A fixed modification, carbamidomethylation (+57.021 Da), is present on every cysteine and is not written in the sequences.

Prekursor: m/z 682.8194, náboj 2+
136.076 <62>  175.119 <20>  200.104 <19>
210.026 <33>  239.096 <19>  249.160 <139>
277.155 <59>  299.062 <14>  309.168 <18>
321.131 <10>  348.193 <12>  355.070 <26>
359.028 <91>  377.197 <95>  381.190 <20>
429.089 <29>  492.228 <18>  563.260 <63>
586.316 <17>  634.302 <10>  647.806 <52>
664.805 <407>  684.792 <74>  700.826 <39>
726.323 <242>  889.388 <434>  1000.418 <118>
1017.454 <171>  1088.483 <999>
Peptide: YIAQYYADMAR
Estimated probability: 99%
Close rivals: none
PTMs: none
Theoretical neutral mass: 1363.6231 Da
Share of listed intensity explained: 74%
Protein match: Uncharacterized protein (CHLRE_03g157700v5, A8J7H8)
Taxon: Chlamydomonas reinhardtii
Precursor neutral mass: 1363.624 Da
Residues the ladder does not order: Y1-I2, M9-A10
Assignments:
136.076 <62>[Y immonium]  175.119 <20>[y1]  200.104 <19>[internal-AQ]
210.026 <33>[?]  239.096 <19>[?]  249.160 <139>[a2]
277.155 <59>[b2]  299.062 <14>[?]  309.168 <18>[?]
321.131 <10>[?]  348.193 <12>[b3]  355.070 <26>[?]
359.028 <91>[?]  377.197 <95>[y3]  381.190 <20>[?]
429.089 <29>[?]  492.228 <18>[y4]  563.260 <63>[y5]
586.316 <17>[?]  634.302 <10>[?]  647.806 <52>[?]
664.805 <407>[?]  684.792 <74>[?]  700.826 <39>[?]
726.323 <242>[y6]  889.388 <434>[y7]  1000.418 <118>[y8-NH3]
1017.454 <171>[y8]  1088.483 <999>[y9]

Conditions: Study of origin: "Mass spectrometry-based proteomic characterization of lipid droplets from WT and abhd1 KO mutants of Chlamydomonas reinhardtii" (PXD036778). Sample origin: Chlamydomonas reinhardtii. Sample conditions: material: isolated lipid droplets; treatment: nitrogen starvation; genotype: wild type. For digestion, trypsin was used. Instrument used: Q Exactive HF.